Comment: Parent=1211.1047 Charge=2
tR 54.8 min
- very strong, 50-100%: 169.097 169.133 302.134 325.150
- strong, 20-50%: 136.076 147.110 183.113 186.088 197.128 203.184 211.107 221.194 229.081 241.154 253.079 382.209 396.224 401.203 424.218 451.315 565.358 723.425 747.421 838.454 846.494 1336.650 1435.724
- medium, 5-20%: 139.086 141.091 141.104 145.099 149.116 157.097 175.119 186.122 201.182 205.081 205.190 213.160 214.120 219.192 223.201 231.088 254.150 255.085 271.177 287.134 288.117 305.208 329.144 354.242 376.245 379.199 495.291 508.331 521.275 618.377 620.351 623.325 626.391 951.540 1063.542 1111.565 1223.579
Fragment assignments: {"y2 +AD": 205.081, "y3 +P": 302.134, "y4 +V": 401.203, "b1 +(+304.21)-A": 376.245, "b3 +LE": 618.377, "b4 +E": 747.421, "b5 +V": 846.494, "b7 +GC(+57.02)": 1063.542, "b8 +C(+57.02)": 1223.579, "b9 +I": 1336.650, "b10 +V": 1435.724, "int(GQT)": 287.134, "int(TAD)": 288.117}
Interpretation: (+304.21)-ALEEVGC(+57.02)C(+57.02)IVGQTADIVPAD
Confidence: 99%
Mods: an iTRAQ 8-plex tag on the N-terminus, carbamidomethylation on C7 and carbamidomethylation on C8 | Chemical formula: C95[13C]7H169N26[15N]O36S2 | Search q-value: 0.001 | Protein: Spermatogonial stem-cell renewal factor (C7M84_019389, A0A3R7P724) | Residues: 540-559 | Species: Penaeus vannamei | Precursor neutral mass: 2420.195 Da | Residues the ladder does not order: L2-E3, G6-C7, G11-I16, A19-D20

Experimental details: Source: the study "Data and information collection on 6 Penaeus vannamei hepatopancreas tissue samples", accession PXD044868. The sample is from Penaeus vannamei. The sample was digested using trypsin. Recorded on Q Exactive HF.